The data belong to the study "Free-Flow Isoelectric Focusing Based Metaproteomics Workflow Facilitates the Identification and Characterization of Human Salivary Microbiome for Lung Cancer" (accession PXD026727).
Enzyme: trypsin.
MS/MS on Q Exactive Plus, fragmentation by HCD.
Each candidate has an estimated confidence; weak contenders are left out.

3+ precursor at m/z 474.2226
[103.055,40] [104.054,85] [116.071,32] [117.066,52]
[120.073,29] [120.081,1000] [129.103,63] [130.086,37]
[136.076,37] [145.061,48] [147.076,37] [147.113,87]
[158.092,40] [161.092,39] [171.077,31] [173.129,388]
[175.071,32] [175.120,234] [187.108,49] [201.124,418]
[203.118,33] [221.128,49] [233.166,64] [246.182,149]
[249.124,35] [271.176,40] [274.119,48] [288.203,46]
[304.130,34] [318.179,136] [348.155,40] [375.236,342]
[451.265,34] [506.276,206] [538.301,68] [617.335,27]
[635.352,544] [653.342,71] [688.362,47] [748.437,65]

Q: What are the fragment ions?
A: [(104.054, "imm M"), (117.066, "a2"), (120.081, "imm F"), (145.061, "b2"), (147.076, "SS-CO internal"), (158.092, "y1-NH3"), (173.129, "SI-CO internal"), (175.071, "SS internal"), (175.120, "y1"), (201.124, "SI internal"), (221.128, "FT-CO internal"), (249.124, "FT internal"), (271.176, "y2-NH3"), (274.119, "b3-H2O"), (288.203, "y2"), (375.236, "y3"), (506.276, "y4"), (653.342, "y5")]

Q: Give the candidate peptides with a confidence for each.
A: GSFTSSSNFMSIR
Confidence: 0.99

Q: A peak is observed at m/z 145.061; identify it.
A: Ion: b2. m/z: 145.061. Corresponds to the first 2 residues (GS), charge 1+.